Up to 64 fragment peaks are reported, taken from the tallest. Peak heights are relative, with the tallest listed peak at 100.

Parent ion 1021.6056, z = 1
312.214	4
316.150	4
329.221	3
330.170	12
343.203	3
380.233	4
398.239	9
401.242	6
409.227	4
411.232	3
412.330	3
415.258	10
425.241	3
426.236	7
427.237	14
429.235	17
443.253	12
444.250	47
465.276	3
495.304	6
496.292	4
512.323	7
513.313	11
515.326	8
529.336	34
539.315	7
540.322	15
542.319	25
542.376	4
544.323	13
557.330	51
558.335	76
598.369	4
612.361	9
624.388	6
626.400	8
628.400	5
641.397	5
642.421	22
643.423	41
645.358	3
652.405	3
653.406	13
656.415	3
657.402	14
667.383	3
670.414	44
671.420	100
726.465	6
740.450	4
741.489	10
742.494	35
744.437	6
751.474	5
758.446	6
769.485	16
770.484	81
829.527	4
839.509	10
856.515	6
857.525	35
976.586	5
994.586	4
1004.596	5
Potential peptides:
- KVTDIIVSF, probability 99%
Mods: none; Formula: C48H80N10O14; Intensity explained: 32%; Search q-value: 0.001; From protein: Myosin-14 (MYH14, Q7Z406); Protein positions: 802-810; Taxon: Homo sapiens; Order taken from the database: K1-T3
Fragment assignments: 465.276 is y4, 329.221 is b3, 444.250 is b4, 557.330 is b5, 670.414 is b6, 769.485 is b7, 856.515 is b8, 426.236 is b4-H2O, 539.315 is b5-H2O, 652.405 is b6-H2O, 751.474 is b7-H2O, 529.336 is a5, 642.421 is a6, 741.489 is a7, 316.150 is int VTD, 330.170 is int TDI, 429.235 is int VTDI, 443.253 is int TDII

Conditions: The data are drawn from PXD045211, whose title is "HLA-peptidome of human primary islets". Organism(s): Homo sapiens. Sample conditions: material: pancreatic islets; clinical group: non-diabetic donor; treatment: none (untreated); extract: HLA class I-bound peptides (W6/32 immunoprecipitation). The spectra come from peptides that were not subjected to protease digestion. MS instrument: timsTOF SCP.